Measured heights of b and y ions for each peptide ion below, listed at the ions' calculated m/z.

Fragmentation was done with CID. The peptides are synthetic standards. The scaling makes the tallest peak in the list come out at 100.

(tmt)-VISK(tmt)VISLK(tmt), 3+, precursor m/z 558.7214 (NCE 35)
188.642=3 (y1++)
329.239=23 (b1+)
376.276=27 (y1+)
442.323=12 (b2+)
443.810=51 (b4++)
489.360=19 (y2+)
493.344=76 (b5++)
529.355=7 (b3+)
573.405=8 (y6++)
576.392=49 (y3+)
593.402=31 (b7++)
616.921=41 (y7++)
649.944=12 (b8++)
673.463=100 (y8++)
689.476=35 (y4+)
788.544=15 (y5+)
886.613=1 (b4+)
985.681=3 (b5+)
1098.765=3 (b6+)

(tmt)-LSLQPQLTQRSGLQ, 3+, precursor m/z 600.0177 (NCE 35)
260.160=3 (y2+)
317.182=3 (y3+)
343.254=5 (b1+)
395.214=5 (y7++)
404.214=8 (y4+)
430.286=3 (b2+)
451.756=5 (y8++)
515.786=4 (y9++)
543.370=12 (b3+)
560.315=15 (y5+)
564.312=95 (y10++)
671.429=69 (b4+)
688.374=12 (y6+)
697.919=39 (b10++)
728.399=1 (y13++)
741.435=27 (b11++)
768.482=2 (b5+)
769.946=24 (b12++)
789.421=21 (y7+)
826.488=100 (b13++)
896.540=5 (b6+)
902.505=7 (y8+)
1009.624=2 (b7+)
1110.672=1 (b8+)
1127.617=3 (y10+)

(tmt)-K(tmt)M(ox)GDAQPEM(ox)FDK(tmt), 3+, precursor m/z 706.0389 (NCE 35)
376.276=40 (y1+)
453.760=80 (b4++)
491.303=10 (y2+)
506.255=60 (y6++)
553.307=100 (b6++)
638.371=20 (y3+)
666.355=20 (b8++)
739.873=10 (b9++)
785.406=10 (y4+)
870.920=40 (b11++)
1011.502=30 (y6+)
1105.608=30 (b6+)
1210.598=20 (y8+)

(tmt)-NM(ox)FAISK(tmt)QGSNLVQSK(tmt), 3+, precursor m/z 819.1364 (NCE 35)
344.213=23 (b1+)
376.276=34 (y1+)
463.308=55 (y2+)
491.249=9 (b2+)
591.366=89 (y3+)
595.341=2 (y9++)
633.868=30 (b7++)
638.317=11 (b3+)
690.435=73 (y4+)
697.897=32 (b8++)
709.354=23 (b4+)
726.408=27 (b9++)
769.924=39 (b10++)
773.969=57 (y10++)
803.519=43 (y5+)
822.438=5 (b5+)
826.945=30 (b11++)
874.028=27 (y12++)
883.487=100 (b12++)
909.470=52 (b6+)
917.562=27 (y6+)
933.021=50 (b13++)
983.080=48 (y14++)
997.051=27 (b14++)
1004.594=14 (y7+)
1040.567=27 (b15++)
1056.598=11 (y15++)
1061.615=41 (y8+)
1189.674=18 (y9+)
1394.787=2 (b8+)

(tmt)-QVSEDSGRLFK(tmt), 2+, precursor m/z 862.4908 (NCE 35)
358.229=27 (b1+)
376.276=27 (y1+)
457.297=18 (b2+)
468.795=18 (y6++)
636.428=9 (y3+)
673.372=27 (b4+)
674.857=27 (b10++)
683.880=18 (y10++)
788.399=100 (b5+)
849.551=18 (y5+)
936.583=91 (y6+)
1051.610=18 (y7+)
1201.637=9 (b9+)
1267.684=27 (y9+)
1348.706=27 (b10+)
1366.753=9 (y10+)

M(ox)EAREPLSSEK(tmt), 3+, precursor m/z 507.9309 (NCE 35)
253.163=3 (y2++)
277.085=6 (b2+)
296.679=16 (y3++)
340.195=23 (y4++)
348.122=3 (b3+)
365.663=13 (b6++)
376.276=100 (y1+)
422.205=52 (b7++)
445.263=16 (y6++)
465.721=74 (b8++)
573.758=35 (b10++)
587.835=10 (y8++)
592.350=55 (y3+)
623.354=52 (y9++)
633.266=16 (b5+)
679.382=68 (y4+)
687.875=6 (y10++)
730.319=3 (b6+)
843.403=35 (b7+)
930.435=13 (b8+)

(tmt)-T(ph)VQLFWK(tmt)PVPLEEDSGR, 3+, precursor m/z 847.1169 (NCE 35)
319.172=20 (y3+)
411.184=7 (b1+)
434.199=5 (y4+)
510.253=1 (b2+)
563.242=8 (y5+)
638.311=5 (b3+)
692.285=4 (y6+)
721.404=32 (b7++)
728.404=18 (y11++)
751.395=7 (b4+)
769.930=4 (b8++)
805.369=11 (y7+)
819.465=25 (b9++)
821.444=100 (y12++)
867.991=2 (b10++)
894.978=21 (y13++)
898.464=6 (b5+)
902.421=30 (y8+)
924.533=3 (b11++)
951.520=18 (y14++)
989.054=3 (b12++)
1001.490=2 (y9+)
1015.549=19 (y15++)
1053.576=6 (b13++)
1065.083=47 (y16++)
1084.543=4 (b6+)
1098.543=64 (y10+)
1111.089=32 (b14++)
1183.116=3 (b16++)
1441.801=1 (b7+)
1455.800=2 (y11+)
1538.854=2 (b8+)

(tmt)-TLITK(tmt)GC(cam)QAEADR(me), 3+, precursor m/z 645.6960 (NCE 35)
189.135=7 (y1+)
304.162=1 (y2+)
331.218=5 (b1+)
375.199=11 (y3+)
432.187=1 (y7++)
444.302=7 (b2+)
460.698=1 (y8++)
504.241=3 (y4+)
508.349=11 (b5++)
536.860=5 (b6++)
557.386=9 (b3+)
575.278=4 (y5+)
616.875=15 (b7++)
639.327=9 (y9++)
658.434=2 (b4+)
680.905=13 (b8++)
689.851=18 (y10++)
703.337=5 (y6+)
716.423=11 (b9++)
746.393=12 (y11++)
780.945=32 (b10++)
802.935=12 (y12++)
816.463=8 (b11++)
863.368=2 (y7+)
873.977=100 (b12++)
920.389=6 (y8+)

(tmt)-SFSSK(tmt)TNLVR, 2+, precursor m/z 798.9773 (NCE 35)
274.187=2 (y2+)
317.202=15 (b1+)
387.271=5 (y3+)
464.271=14 (b2+)
480.314=2 (y6++)
498.300=6 (b5++)
501.314=10 (y4+)
523.830=6 (y7++)
548.824=5 (b6++)
551.303=10 (b3+)
567.346=9 (y8++)
602.362=20 (y5+)
605.845=33 (b7++)
638.335=4 (b4+)
640.880=22 (y9++)
662.387=63 (b8++)
711.922=100 (b9++)
959.620=9 (y6+)
995.593=9 (b5+)
1046.652=14 (y7+)
1096.640=7 (b6+)
1133.684=24 (y8+)
1210.683=12 (b7+)
1280.752=26 (y9+)
1323.767=28 (b8+)
1422.836=92 (b9+)

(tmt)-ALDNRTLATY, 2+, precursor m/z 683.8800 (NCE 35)
283.129=3 (y2+)
301.207=5 (b1+)
400.235=5 (b5++)
414.291=4 (b2+)
419.725=1 (y7++)
450.759=3 (b6++)
467.250=1 (y4+)
507.301=6 (b7++)
529.318=100 (b3+)
533.780=1 (y9++)
542.819=15 (b8++)
568.298=1 (y5+)
593.343=40 (b9++)
643.361=4 (b4+)
724.399=2 (y6+)
799.462=2 (b5+)
838.442=87 (y7+)
953.469=5 (y8+)
1013.594=1 (b7+)
1066.553=6 (y9+)
1084.631=3 (b8+)

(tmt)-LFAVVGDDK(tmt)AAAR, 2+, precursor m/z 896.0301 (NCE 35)
317.193=1 (y3+)
343.254=27 (b1+)
388.230=2 (y4+)
430.761=3 (y6++)
488.275=1 (y7++)
490.323=25 (b2+)
516.785=1 (y8++)
561.360=44 (b3+)
566.320=2 (y9++)
615.854=2 (y10++)
651.372=2 (y11++)
660.428=46 (b4+)
702.419=3 (b9++)
724.907=6 (y12++)
737.937=5 (b10++)
745.488=100 (y5+)
759.497=32 (b5+)
773.456=13 (b11++)
808.974=11 (b12++)
816.518=10 (b6+)
860.515=62 (y6+)
931.545=47 (b7+)
975.542=7 (y7+)
1032.564=37 (y8+)
1046.572=62 (b8+)
1131.632=34 (y9+)
1230.700=19 (y10+)
1301.737=18 (y11+)
1403.830=2 (b9+)
1448.806=22 (y12+)
1474.867=2 (b10+)
1545.904=3 (b11+)
1616.941=8 (b12+)

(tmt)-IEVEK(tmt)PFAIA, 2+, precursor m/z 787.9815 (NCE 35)
343.254=32 (b1+)
472.297=13 (b2+)
502.803=1 (y7++)
518.297=3 (y5+)
529.337=22 (b5++)
571.365=66 (b3+)
577.863=1 (b6++)
651.397=25 (b7++)
686.916=51 (b8++)
700.408=18 (b4+)
743.458=100 (b9++)
875.555=9 (y6+)
1004.598=80 (y7+)
1057.666=13 (b5+)
1103.666=9 (y8+)
1232.709=42 (y9+)
1372.824=1 (b8+)